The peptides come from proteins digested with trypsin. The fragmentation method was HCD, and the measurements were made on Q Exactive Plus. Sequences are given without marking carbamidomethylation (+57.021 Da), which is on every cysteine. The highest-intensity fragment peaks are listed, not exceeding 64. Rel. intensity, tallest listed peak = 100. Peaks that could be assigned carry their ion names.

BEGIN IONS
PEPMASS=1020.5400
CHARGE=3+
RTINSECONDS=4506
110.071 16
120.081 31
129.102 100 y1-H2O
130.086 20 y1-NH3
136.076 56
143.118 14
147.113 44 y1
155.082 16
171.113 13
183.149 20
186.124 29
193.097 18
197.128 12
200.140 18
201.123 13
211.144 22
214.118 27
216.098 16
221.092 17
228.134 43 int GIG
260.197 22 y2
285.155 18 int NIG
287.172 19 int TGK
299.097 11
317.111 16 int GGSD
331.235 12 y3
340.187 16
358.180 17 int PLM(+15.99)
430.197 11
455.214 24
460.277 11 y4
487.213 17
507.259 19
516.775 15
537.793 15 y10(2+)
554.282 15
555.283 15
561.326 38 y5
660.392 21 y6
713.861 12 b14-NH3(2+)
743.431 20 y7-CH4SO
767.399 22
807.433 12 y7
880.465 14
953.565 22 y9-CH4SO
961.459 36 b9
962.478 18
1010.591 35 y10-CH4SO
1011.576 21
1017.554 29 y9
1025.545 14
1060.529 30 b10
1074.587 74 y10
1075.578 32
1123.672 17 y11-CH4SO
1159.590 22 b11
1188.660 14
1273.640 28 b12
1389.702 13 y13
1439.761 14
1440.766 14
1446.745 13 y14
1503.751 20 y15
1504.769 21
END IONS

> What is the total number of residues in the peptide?
30 residues long.

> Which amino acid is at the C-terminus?
K, lysine.

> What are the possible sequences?
GCTGKQITDVVNIGIGGSDLGPLM(+15.99)VTEALK
Assignment confidence: highly likely

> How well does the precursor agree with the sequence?
Theory gives m/z 1020.5299; the error is then +9.9 ppm.

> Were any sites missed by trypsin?
Uncut after K5; total 1.

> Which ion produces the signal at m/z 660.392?
m/z 660.392 is due to y6, that is, the last 6 residues (VTEALK), charge 1+.

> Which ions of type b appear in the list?
b9, b10, b11 and b12.